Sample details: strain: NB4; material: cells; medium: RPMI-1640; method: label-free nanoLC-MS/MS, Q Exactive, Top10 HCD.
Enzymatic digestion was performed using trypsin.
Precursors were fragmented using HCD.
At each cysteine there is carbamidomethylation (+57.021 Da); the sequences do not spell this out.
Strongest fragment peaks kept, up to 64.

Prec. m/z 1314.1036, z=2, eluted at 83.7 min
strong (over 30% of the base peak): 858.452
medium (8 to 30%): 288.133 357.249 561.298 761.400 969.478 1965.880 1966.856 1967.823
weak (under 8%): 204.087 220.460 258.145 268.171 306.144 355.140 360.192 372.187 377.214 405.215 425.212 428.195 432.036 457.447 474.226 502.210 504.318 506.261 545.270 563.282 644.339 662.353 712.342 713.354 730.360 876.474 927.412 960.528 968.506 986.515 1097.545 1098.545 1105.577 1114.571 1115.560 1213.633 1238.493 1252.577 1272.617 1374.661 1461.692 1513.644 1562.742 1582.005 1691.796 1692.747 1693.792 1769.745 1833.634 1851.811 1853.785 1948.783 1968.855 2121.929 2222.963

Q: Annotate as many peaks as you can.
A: y3 +PLK (357.25), y4 +F (504.32), y6 +PC (761.40), y7 +P (858.45), y8 +Q (986.52), y9 +Q(+0.98) (1115.56), y11 +CV (1374.66), y12 +S (1461.69), y13 +T (1562.74), y14 +E (1691.80), y15 +C (1851.81), y16 +N (1965.88), y18 +GV (2121.93), y19 +T (2222.96), b3 +ASF (306.14), b4 +V (405.22), b5 +T (506.26), b6 +G (563.28), b7 +V (662.35), b16 (1769.75), y8-17 (969.48), y9-17 (1098.55), b3-18 (288.13), b6-18 (545.27), b7-18 (644.34), internal-VTG (258.15), internal-TGVN (372.19), internal-PPCF (502.21)

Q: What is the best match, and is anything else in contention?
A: ASFVTGVNCETSCVQ(+0.98)QPPCFPLK
Reliability: 0.99

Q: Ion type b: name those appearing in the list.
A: b3, b4, b5, b6, b7 and b16.

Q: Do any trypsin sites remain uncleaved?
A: The peptide contains none.